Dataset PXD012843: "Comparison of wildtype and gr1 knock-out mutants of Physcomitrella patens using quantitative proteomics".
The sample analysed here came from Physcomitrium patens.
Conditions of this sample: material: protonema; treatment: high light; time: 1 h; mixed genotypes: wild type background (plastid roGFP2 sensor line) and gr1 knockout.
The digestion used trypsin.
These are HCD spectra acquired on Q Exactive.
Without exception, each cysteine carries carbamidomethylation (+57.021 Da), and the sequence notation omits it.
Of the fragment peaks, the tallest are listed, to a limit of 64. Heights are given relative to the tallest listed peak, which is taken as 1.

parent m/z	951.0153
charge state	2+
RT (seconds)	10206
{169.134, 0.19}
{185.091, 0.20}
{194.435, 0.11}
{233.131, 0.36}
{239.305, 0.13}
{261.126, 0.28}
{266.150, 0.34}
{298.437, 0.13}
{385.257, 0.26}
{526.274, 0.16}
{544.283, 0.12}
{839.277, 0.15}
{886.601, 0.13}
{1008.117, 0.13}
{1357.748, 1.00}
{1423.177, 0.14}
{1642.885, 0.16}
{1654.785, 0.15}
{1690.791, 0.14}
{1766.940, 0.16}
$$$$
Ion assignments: 385.26 (y3); 1357.75 (y12); 261.13 (b2); 544.28 (b5); 526.27 (b5-H2O); 233.13 (a2); 185.09 (int PS)
Peptide: M(ox)LPSVPTSNDLVFVPLR
Confidence: about even, 60%
Other candidates: another sequence or form [about even, 40%]
Measured neutral mass: 1900.016 Da